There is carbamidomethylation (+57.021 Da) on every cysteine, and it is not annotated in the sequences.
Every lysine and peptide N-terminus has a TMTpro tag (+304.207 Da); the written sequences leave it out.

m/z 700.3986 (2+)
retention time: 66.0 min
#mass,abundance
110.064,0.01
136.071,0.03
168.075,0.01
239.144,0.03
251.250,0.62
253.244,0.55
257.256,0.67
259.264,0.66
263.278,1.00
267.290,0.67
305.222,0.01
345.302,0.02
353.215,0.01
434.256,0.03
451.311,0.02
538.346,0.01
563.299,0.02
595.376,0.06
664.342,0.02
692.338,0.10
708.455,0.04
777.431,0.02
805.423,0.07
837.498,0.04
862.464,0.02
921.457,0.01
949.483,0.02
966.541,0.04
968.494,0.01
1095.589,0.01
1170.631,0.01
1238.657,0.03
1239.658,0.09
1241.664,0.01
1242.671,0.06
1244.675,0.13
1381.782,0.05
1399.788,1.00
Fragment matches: 451.311 y1 +K, 538.346 y2 +S, 595.376 y3 +G, 708.455 y4 +L, 837.498 y5 +E, 966.541 y6 +E, 434.256 b1 +E, 563.299 b2 +E, 692.338 b3 +E, 805.423 b4 +L, 949.483 b6 +GS, 664.342 a3, 777.431 a4, 1399.788 p
Assignment: EEELGSK
How sure: 90%
Modified residues: only the fixed ones
Calculated monoisotopic mass: 1398.7852 Da
Bonds covered: 6 of 6
Order not fixed by the main ion series: none

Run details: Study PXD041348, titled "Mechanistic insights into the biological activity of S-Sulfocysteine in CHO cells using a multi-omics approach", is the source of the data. The sample is from Cricetulus griseus. The sample: run type: fraction series; strain: CHO-K1 GS; material: cells; extract: tryptic peptides, high pH reversed-phase fraction; fraction: fraction 1. Proteolytic enzyme: trypsin. MS instrument: timsTOF Pro.